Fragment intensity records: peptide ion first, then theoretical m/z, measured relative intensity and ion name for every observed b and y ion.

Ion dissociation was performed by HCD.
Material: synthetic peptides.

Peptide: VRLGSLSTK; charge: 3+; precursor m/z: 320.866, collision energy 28
147.113	470	y1
168.100	30	y3++
224.642	30	y4++
248.160	340	y2
256.177	220	b2
257.161	30	b5++
335.193	999	y3
369.261	50	b3
426.282	340	b4
431.261	160	y8++
448.277	160	y4
513.314	899	b5
535.309	60	y5
592.330	50	y6
626.398	50	b6

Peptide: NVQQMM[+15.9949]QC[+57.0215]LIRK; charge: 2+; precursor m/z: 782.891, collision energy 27
214.119	329	b2
303.214	400	y2
342.177	411	b3
416.298	141	y3
470.236	212	b4
529.382	118	y4
601.276	82	b5
612.307	176	y9++
676.336	999	y10++
689.413	141	y5
709.839	165	b11++
725.870	270	y11++
817.471	176	y6
964.507	270	y7
1095.547	458	y8
1149.485	71	b9
1223.606	540	y9
1262.569	106	b10
1351.664	364	y10

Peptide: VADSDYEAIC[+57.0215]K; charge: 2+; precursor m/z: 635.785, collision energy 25
147.113	50	y1
171.113	559	b2
286.140	220	b3
307.143	290	y2
373.172	50	b4
420.228	90	y3
488.199	80	b5
491.265	150	y4
493.218	20	y8++
550.732	40	y9++
586.250	60	y10++
620.307	170	y5
651.262	30	b6
780.305	20	b7
783.371	250	y6
851.342	40	b8
898.398	210	y7
964.426	30	b9
985.430	320	y8
1100.456	999	y9
1124.456	10	b10
1171.494	360	y10

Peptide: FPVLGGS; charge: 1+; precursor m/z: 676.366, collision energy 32
245.128	999	b2
333.177	210	y4
344.197	959	b3
457.281	410	b4
514.302	140	b5
529.298	270	y6
571.324	80	b6

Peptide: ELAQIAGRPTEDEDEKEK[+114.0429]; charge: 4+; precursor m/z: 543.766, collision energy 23
243.134	140	b2
261.156	80	y1
314.171	30	b3
324.172	30	y4++
381.685	40	y5++
442.230	60	b4
497.230	140	y11+++
503.720	50	y7++
516.237	410	y12+++
518.293	90	y3
539.917	999	y13+++
555.314	30	b5
577.611	759	y14+++
620.297	190	y15+++
643.976	230	y16+++
647.336	100	y4
667.291	140	y10++
681.671	60	y17+++
745.342	50	y11++
762.363	150	y5
763.360	50	b14++
773.853	240	y12++
809.371	430	y13++
865.913	330	y14++
1006.432	30	y7

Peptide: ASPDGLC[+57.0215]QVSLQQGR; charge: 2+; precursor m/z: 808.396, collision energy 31
159.076	10	b2
175.119	50	y1
232.140	80	y2
360.199	90	y3
428.178	10	b5
488.258	120	y4
538.269	10	y9++
541.262	40	b6
601.342	80	y5
623.322	10	y11++
688.374	420	y6
701.292	10	b7
729.362	999	y13++
772.878	50	y14++
787.442	210	y7
829.351	10	b8
915.501	200	y8
928.419	20	b9
1075.531	440	y9
1188.615	50	y10
1245.637	120	y11
1457.717	30	y13

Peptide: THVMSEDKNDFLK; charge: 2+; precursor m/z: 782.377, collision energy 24
147.113	60	y1
239.114	999	b2
260.197	110	y2
338.182	819	b3
407.265	110	y3
469.223	120	b4
663.324	350	y11++
685.297	70	b6
709.324	260	b12++
731.853	270	y12++
1095.532	320	y9
1157.489	280	b10
1226.572	739	y10
1325.641	629	y11

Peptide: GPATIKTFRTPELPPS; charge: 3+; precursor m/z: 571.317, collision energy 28
155.081	20	b2
203.103	280	y2
226.119	20	b3
300.155	420	y3
327.166	30	b4
440.250	20	b5
537.309	10	b10++
636.851	20	y11++
650.356	290	b12++
693.393	120	y12++
706.898	999	b13++
755.425	100	b14++

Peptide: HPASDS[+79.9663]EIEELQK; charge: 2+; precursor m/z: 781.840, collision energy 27
147.113	150	y1
235.119	999	b2
275.171	160	y2
388.255	150	y3
508.215	50	b5
517.298	110	y4
588.216	60	b10++
646.341	70	y5
713.311	619	y12++
1046.383	80	b9
1055.466	130	y8
1175.425	140	b10
1257.525	120	y10
1288.509	80	b11
1328.562	430	y11
1425.615	90	y12